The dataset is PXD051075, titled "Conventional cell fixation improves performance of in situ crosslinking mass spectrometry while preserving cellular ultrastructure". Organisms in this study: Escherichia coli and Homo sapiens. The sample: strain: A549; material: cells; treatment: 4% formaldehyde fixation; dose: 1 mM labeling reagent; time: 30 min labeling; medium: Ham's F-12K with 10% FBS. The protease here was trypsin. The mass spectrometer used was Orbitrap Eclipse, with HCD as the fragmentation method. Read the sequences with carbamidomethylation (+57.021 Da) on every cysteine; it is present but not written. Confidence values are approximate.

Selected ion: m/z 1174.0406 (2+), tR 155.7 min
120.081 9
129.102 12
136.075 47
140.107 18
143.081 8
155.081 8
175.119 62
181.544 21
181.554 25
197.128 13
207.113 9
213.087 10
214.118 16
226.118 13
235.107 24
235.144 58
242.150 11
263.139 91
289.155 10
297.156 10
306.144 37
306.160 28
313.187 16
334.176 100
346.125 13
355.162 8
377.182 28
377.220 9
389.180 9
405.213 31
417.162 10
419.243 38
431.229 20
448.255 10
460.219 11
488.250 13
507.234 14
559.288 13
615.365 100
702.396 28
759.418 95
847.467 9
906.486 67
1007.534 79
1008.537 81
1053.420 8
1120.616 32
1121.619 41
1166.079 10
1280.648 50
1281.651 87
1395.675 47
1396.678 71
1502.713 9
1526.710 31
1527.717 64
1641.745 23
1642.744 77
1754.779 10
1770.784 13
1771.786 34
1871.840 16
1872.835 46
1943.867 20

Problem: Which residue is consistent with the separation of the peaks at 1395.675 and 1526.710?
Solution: The separation is 131.035, consistent with methionine (M) at residue mass 131.040.

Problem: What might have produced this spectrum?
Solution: VYAAATEDMDCLTFGSPVLMR [firm, 99%]

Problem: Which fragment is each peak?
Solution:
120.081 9 F immonium
129.102 12 ?
136.075 47 Y immonium
140.107 18 ?
143.081 8 int AA
155.081 8 ?
175.119 62 y1
181.544 21 ?
181.554 25 ?
197.128 13 int PV
207.113 9 int YA-CO
213.087 10 ?
214.118 16 int AAA
226.118 13 ?
235.107 24 int YA
235.144 58 a2
242.150 11 ?
263.139 91 b2
289.155 10 ?
297.156 10 ?
306.144 37 int YAA
306.160 28 y2
313.187 16 ?
334.176 100 b3
346.125 13 int TED
355.162 8 ?
377.182 28 int YAAA
377.220 9 a4
389.180 9 int FGSP
405.213 31 b4
417.162 10 int ATED
419.243 38 y3
431.229 20 ?
448.255 10 ?
460.219 11 ?
488.250 13 ?
507.234 14 ?
559.288 13 b6-H2O
615.365 100 y5
702.396 28 y6
759.418 95 y7
847.467 9 ?
906.486 67 y8
1007.534 79 y9
1008.537 81 y9 M+1
1053.420 8 ?
1120.616 32 y10
1121.619 41 y10 M+1
1166.079 10 ?
1280.648 50 y11
1281.651 87 ?
1395.675 47 y12
1396.678 71 y12 M+1
1502.713 9 ?
1526.710 31 y13
1527.717 64 ?
1641.745 23 y14
1642.744 77 ?
1754.779 10 ?
1770.784 13 y15
1771.786 34 ?
1871.840 16 y16
1872.835 46 ?
1943.867 20 ?